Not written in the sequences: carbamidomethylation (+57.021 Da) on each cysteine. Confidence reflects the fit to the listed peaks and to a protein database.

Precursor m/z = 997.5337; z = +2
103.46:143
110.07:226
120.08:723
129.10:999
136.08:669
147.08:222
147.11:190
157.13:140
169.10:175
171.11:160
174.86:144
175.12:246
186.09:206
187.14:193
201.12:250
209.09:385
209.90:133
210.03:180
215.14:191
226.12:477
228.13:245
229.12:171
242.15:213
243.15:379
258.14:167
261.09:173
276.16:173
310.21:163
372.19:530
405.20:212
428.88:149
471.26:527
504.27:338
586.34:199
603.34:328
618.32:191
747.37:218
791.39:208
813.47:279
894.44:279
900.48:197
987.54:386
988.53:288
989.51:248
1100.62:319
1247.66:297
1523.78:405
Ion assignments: 120.08 imm(F) | 129.10 y1-H2O | 147.11 y1 | 201.12 int LS | 226.12 b2-NH3 | 229.12 int EV | 243.15 b2 | 258.14 y2-H2O | 276.16 y2 | 310.21 int PIV | 372.19 b3 | 405.20 y3 | 471.26 b4 | 504.27 y4 | 603.34 y5 | 618.32 b5 | 747.37 b6 | 813.47 y7 | 894.44 b7 | 987.54 y9 | 988.53 precursor-H2O++ | 989.51 b8-H2O | 1100.62 y10
Sequence: NKEVFEFLSSPIVVEEK
ID confidence: 90%
Competing matches: none found
PTMs: none
Calculated monoisotopic mass: 1993.0408 Da
Share of listed intensity explained: 59%
Cleavages seen: 13 of 16
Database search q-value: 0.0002
Neutral mass: 1993.053 Da
Order not fixed by the main ion series: N1-K2, P11-I12

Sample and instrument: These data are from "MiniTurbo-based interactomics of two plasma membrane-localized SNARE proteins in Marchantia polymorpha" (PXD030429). The biological material was derived from Marchantia polymorpha. Proteins were cut into peptides with trypsin. The instrument was Q Exactive, and the fragmentation method was HCD.